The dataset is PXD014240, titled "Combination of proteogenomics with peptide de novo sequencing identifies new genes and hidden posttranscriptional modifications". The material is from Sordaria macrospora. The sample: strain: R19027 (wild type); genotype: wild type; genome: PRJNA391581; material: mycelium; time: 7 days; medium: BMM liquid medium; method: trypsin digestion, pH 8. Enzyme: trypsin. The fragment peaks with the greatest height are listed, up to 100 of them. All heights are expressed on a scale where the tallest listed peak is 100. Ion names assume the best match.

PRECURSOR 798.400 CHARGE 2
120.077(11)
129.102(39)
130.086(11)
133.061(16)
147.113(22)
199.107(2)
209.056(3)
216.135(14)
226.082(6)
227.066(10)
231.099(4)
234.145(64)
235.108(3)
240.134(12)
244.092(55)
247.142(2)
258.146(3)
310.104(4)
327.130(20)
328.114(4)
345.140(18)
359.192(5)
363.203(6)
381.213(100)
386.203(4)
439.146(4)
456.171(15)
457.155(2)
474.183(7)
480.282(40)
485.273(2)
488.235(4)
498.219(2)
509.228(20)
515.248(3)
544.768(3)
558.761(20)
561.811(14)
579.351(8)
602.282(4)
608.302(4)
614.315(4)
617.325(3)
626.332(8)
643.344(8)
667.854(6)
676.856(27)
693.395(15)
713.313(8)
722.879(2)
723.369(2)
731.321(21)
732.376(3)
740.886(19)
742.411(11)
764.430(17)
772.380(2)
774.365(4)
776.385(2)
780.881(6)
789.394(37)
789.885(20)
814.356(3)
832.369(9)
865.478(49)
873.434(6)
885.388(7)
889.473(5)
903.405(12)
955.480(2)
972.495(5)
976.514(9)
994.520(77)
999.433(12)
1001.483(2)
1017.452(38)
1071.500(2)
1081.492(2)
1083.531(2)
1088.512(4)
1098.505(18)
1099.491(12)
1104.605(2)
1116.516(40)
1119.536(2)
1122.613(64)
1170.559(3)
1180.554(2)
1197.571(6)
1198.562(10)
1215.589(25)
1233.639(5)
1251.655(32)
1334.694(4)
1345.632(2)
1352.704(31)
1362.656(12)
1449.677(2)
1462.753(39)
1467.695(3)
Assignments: 147.113 -> y_1 | 234.145 -> y_2 | 381.213 -> y_3 | 480.282 -> y_4 | 579.351 -> y_5 | 693.395 -> y_6 | 764.430 -> y_7 | 865.478 -> y_8 | 994.520 -> y_9 | 1122.613 -> y_10 | 561.811 -> y_10^2+ | 1251.655 -> y_11 | 626.332 -> y_11^2+ | 1352.704 -> y_12 | 676.856 -> y_12^2+ | 740.886 -> y_13^2+ | 244.092 -> b_2 | 345.140 -> b_3 | 474.183 -> b_4 | 602.282 -> b_5 | 731.321 -> b_6 | 832.369 -> b_7 | 903.405 -> b_8 | 1017.452 -> b_9 | 509.228 -> b_9^2+ | 1116.516 -> b_10 | 558.761 -> b_10^2+ | 1215.589 -> b_11 | 608.302 -> b_11^2+ | 1362.656 -> b_12 | 1449.677 -> b_13 | 129.102 -> y_1-H2O | 130.086 -> y_1-NH3 | 216.135 -> y_2-H2O | 363.203 -> y_3-H2O | 976.514 -> y_9-H2O | 1104.605 -> y_10-H2O | 1233.639 -> y_11-H2O | 617.325 -> y_11-H2O^2+ | 1334.694 -> y_12-H2O | 667.854 -> y_12-H2O^2+ | 1462.753 -> y_13-H2O | 732.376 -> y_13-NH3^2+ | 226.082 -> b_2-H2O | 227.066 -> b_2-NH3 | 327.130 -> b_3-H2O | 328.114 -> b_3-NH3 | 456.171 -> b_4-H2O | 457.155 -> b_4-NH3 | 713.313 -> b_6-H2O | 814.356 -> b_7-H2O | 885.388 -> b_8-H2O | 999.433 -> b_9-H2O | 1098.505 -> b_10-H2O | 1099.491 -> b_10-NH3 | 1197.571 -> b_11-H2O | 1198.562 -> b_11-NH3 | 1345.632 -> b_12-NH3 | 789.394 -> prec-H2O^2+ | 789.885 -> prec-NH3^2+ | 231.099 -> internal TE | 235.108 -> internal FS | 240.134 -> internal EK-H2O | 247.142 -> internal VF | 258.146 -> internal EK | 359.192 -> internal TEK | 386.203 -> internal TANV | 488.235 -> internal TEKE
First choice: DQTEKETANVVFSK
Match confidence: 99%
Lower-ranked matches: n/a
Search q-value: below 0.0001
Protein match: Methyltransferase type 11 domain-containing protein (SMACR_08982, A0A8S9A213)
Location: 97-110